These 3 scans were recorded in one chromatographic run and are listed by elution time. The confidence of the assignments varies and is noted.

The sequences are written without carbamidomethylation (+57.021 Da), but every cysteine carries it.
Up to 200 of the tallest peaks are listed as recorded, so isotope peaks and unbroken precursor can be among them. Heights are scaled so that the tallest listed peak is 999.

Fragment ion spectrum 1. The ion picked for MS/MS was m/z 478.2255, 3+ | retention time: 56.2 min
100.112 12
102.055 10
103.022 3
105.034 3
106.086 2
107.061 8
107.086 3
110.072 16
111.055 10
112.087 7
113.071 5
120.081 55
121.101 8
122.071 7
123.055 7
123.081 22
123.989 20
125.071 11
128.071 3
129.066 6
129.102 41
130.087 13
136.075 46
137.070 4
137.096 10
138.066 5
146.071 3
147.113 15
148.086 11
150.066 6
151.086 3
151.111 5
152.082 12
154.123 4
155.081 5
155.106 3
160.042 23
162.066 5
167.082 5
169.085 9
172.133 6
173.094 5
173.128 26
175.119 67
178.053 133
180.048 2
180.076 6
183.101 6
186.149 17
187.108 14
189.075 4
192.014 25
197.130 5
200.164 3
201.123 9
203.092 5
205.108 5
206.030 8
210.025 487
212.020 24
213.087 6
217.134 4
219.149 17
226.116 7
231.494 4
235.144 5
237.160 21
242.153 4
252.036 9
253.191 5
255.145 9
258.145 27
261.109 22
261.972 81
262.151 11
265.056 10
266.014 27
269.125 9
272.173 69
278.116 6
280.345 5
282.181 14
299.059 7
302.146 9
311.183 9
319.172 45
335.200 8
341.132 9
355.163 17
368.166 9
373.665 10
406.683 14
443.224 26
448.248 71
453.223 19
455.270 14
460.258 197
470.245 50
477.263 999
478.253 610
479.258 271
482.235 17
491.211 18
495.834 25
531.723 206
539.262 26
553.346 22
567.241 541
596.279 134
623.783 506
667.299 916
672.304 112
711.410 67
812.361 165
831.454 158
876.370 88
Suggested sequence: SGLLWGM(ox)SDSAHR
Estimated probability: 50%
Annotated peaks:
y9^2: 531.723
y8-CH4SO: 812.361
y6: 672.304
y8: 876.370
y1: 175.119
y4: 470.245
b3: 258.145
y4-NH3: 453.223
imm H: 110.072
imm R-NH3: 112.087

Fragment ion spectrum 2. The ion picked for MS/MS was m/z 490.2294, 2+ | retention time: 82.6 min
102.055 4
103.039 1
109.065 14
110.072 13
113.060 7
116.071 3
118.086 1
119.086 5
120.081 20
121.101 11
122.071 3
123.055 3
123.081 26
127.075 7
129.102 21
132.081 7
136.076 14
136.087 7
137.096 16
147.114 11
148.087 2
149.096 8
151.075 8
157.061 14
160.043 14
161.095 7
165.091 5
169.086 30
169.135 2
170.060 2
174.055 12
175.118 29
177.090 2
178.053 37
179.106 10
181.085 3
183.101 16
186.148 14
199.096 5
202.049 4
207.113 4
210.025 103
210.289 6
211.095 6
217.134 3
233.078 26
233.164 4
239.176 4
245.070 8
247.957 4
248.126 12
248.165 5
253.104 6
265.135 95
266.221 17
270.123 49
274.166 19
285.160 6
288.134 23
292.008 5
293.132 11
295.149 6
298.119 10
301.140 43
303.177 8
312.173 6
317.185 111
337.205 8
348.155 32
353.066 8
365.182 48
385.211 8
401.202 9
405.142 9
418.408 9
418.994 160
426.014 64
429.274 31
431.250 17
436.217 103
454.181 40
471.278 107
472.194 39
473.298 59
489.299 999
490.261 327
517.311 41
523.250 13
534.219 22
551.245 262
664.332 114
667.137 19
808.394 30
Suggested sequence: EWIDAW(diox)K
Estimated probability: 90%
Precursor error: -0.5 ppm; Backbone bonds with an ion: 5 of 6
Annotated peaks:
y4: 551.245
y5: 664.332
y3: 436.217
y2: 365.182
y2-NH3: 348.155
a2: 288.134
y4-NH3: 534.219
y1-H2O: 129.102
y1: 147.114
b2-H2O: 298.119
internal-DAW(diox): 405.142
a1: 102.055

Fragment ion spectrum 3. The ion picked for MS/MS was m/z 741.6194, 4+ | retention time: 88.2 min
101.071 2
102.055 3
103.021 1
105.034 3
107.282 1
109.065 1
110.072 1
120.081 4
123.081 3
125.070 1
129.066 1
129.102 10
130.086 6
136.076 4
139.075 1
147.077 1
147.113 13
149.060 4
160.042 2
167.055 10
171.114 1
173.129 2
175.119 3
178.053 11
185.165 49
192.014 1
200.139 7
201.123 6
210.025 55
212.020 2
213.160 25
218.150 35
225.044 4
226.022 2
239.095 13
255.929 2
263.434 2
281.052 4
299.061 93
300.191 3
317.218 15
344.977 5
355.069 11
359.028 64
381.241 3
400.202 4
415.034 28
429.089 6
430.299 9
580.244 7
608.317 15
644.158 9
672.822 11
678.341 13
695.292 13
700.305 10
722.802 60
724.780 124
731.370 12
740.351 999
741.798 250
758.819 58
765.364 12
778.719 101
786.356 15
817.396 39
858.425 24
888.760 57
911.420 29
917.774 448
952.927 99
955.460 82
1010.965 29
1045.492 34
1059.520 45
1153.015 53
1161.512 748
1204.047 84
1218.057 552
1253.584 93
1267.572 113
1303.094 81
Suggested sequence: VLSSQN(deam)GREYLLEEEQRGGEEEIVAK
Estimated probability: 85%
Precursor error: -1.2 ppm; Backbone bonds with an ion: 12 of 25
Annotated peaks:
y24^3: 917.774
b22^2: 1267.572
y20^3: 778.719
y25^3: 955.460
y23^3: 888.760
a2: 185.165
y2: 218.150
b18^2: 1045.492
b2: 213.160
y15^2: 858.425
y3: 317.218
y11^2: 608.317
y1: 147.113
b17^3: 678.341
y1-H2O: 129.102
y4: 430.299
y2-H2O: 200.139
y1-NH3: 130.086
y2-NH3: 201.123
imm Y: 136.076
b3: 300.191
imm E: 102.055
imm Q: 101.071

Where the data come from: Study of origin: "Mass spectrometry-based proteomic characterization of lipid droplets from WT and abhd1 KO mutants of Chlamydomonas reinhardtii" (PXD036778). This sample is of Chlamydomonas reinhardtii origin. Lipid droplets were isolated from nitrogen-starved Chlamydomonas reinhardtii wild type and two abhd1 insertional knockout mutants. Label-free proteomics compares the LD protein composition between the mutants and wild type, with three replicates each. Experimental condition: material: isolated lipid droplets; treatment: nitrogen starvation; genotype: abhd1-1 knockout. Digestion enzyme: trypsin. Which instrument? Q Exactive HF.